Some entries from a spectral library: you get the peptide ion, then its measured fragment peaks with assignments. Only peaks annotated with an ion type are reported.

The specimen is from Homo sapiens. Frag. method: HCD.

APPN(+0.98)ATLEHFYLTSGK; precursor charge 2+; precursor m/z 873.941
110.0713 176 Imm-H
120.0807 329 Imm-F
129.1020 253 y1-18
130.0858 90 y1-17
136.0757 130 Imm-Y
141.1019 999 a2
147.1127 188 y1
169.0968 504 b2
204.1335 101 y2
291.1651 151 y3
310.1385 206 int PPN(+0.98)
392.2121 148 y4
780.8990 236 y14-18^2
789.8900 176 y14^2
790.3955 205 y14^2 iso1
829.4254 134 y15-18^2
838.4166 443 y15^2
865.4344 92 precursor-17^2
952.4794 126 y8
1062.4880 76 b10-17
1081.5170 84 y9
1295.6420 86 y11
1366.6998 139 y12
1481.7032 81 y13
1578.7830 323 y14
P(correct): 0.99

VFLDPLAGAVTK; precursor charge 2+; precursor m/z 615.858
120.0808 999 Imm-F
129.1022 187 y1-18
130.0857 88 y1-17
147.1126 137 y1
173.1286 96 int VT-28
183.1124 60 int VT-18
183.1484 110 int PL-28
201.1229 90 int VT
211.1438 86 int PL
219.1489 979 a2
229.1180 70 int LD
233.1643 113 int FL-28
247.1435 680 b2
248.1607 50 y2
261.1588 66 int FL
282.1809 63 int PLA
347.2274 71 y3
376.1862 130 int FLD
378.7338 156 y8^2
410.2418 116 int PLAGA
475.2828 119 y5
509.3075 100 int PLAGAV
546.3250 160 y6
659.4084 50 y7
756.4597 719 y8
871.4874 217 y9
984.5713 240 y10
P(correct): 0.99

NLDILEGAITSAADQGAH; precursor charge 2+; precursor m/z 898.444
110.0712 63 Imm-H
156.0762 349 y1
200.1389 379 a2
201.1230 105 int LD-28
211.1074 120 b2-17
215.1382 47 int IT
228.1338 999 b2
229.1178 120 int LD
243.1337 74 int LE
284.1345 152 y3
325.1505 58 b3-18
326.1334 53 b3-17
342.2017 68 int LDI
343.1604 775 b3
371.1913 53 int LEGA
394.1826 101 y4-18
395.1669 165 y4-17
412.1937 154 y4
428.2501 74 a4
439.2186 50 b4-17
456.2441 269 b4
527.2203 192 y5
580.2479 38 y6-18
598.2570 166 y6
669.2926 128 y7
756.3248 209 y8
857.3744 295 y9
970.4624 142 y10
1041.4906 65 y11
1042.4967 69 y11 iso1
1098.5148 228 y12
1227.5551 164 y13
1340.6421 119 y14
P(correct): 0.99

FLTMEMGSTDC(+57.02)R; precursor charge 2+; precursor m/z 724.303
120.0798 575 Imm-F
133.0411 103 Imm-C(cam)
205.1000 191 int TM-28
233.0951 100 int TM
233.1640 578 a2
261.1591 404 b2
335.1487 194 y2
344.1937 105 b3-18
362.1364 127 int TME
362.2081 309 b3
450.1784 96 y3
638.2490 103 y5
695.2792 419 y6
826.3121 677 y7
955.3607 818 y8
1086.3948 693 y9
1187.4344 999 y10
1300.5203 115 y11
P(correct): 0.99

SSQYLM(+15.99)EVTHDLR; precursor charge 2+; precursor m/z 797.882
175.0722 36 b2
175.1198 144 y1
285.1205 133 b3-18
288.2039 999 y2
292.1323 55 int QY
303.1306 317 b3
403.2325 163 y3
438.1971 39 a4
466.1953 230 b4
508.7538 38 y8^2
540.2943 188 y4
565.2875 53 y9^2
579.2823 48 b5
641.3388 458 y5
646.8196 161 y10^2
702.3447 123 y11-17^2
702.8422 128 y11-17^2 iso1
710.8542 35 y11^2
723.3744 40 y6-17
740.4120 246 y6
765.8851 430 precursor-64^2
788.8873 52 precursor-18^2
789.3713 130 precursor-17^2
869.4489 383 y7
952.4885 526 y8-64
1016.4880 496 y8
1065.5771 283 y9-64
1129.5763 320 y9
1243.5701 100 b11-64
1292.6381 162 y10
1307.5798 179 b11
P(correct): 0.99